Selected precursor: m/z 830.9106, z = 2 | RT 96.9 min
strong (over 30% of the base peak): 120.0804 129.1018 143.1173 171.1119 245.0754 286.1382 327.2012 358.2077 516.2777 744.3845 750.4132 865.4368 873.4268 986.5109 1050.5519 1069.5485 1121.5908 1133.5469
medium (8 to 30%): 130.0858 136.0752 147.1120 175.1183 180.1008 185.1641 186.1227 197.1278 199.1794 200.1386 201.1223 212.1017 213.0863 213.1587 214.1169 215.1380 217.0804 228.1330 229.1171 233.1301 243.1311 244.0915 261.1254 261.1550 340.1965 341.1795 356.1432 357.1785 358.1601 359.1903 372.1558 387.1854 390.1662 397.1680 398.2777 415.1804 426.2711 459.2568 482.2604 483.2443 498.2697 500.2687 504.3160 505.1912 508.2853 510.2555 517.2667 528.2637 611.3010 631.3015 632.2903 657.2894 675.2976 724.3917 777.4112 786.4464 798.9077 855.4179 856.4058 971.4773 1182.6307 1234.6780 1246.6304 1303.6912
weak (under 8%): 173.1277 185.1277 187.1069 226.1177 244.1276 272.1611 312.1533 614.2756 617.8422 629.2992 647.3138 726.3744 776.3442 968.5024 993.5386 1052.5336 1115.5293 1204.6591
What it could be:
1. GLDQ(+0.98)LM(+15.99)IELDGTPNK [0.99]
Mods: deamidation on Q4 and oxidation on M6
Formula: C70H117N17O27S
Error: +2.5 ppm
Explained intensity: 49%
Backbone bonds with an ion: 13 of 14
Neutral mass: 1659.807 Da
Order taken from the database: G1-L2
Interpreted peaks:
| m/z | ion |
|---|---|
| 129.1018 | y1-H2O |
| 130.0858 | y1-NH3 |
| 143.1173 | a2 |
| 147.1120 | y1 |
| 171.1119 | b2 |
| 244.1276 | y2-NH3 |
| 261.1550 | y2 |
| 286.1382 | b3 |
| 340.1965 | y3-H2O |
| 341.1795 | y3-NH3 |
| 358.1601 | int LDQ(+0.98) |
| 358.2077 | y3 |
| 387.1854 | a4 |
| 390.1662 | int Q(+0.98)LM(+15.99) |
| 397.1680 | b4-H2O |
| 415.1804 | b4 |
| 459.2568 | y4 |
| 498.2697 | y5-H2O |
| 500.2687 | a5 |
| 505.1912 | int DQ(+0.98)LM(+15.99) |
| 510.2555 | b5-H2O |
| 516.2777 | y5 |
| 528.2637 | b5 |
| 611.3010 | b6-CH4SO |
| 614.2756 | y6-NH3 |
| 631.3015 | y6 |
| 657.2894 | b6-H2O |
| 675.2976 | b6 |
| 726.3744 | y7-H2O |
| 744.3845 | y7 |
| 798.9077 | precursor-CH4SO(2+) |
| 855.4179 | y8-H2O |
| 856.4058 | y8-NH3 |
| 873.4268 | y8 |
| 968.5024 | y9-H2O |
| 986.5109 | y9 |
| 1069.5485 | y10-CH4SO |
| 1115.5293 | y10-H2O |
| 1133.5469 | y10 |
| 1182.6307 | y11-CH4SO |
| 1246.6304 | y11 |

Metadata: Cleaved with trypsin. The measurements used Q Exactive Plus as the mass spectrometer and HCD for fragmentation.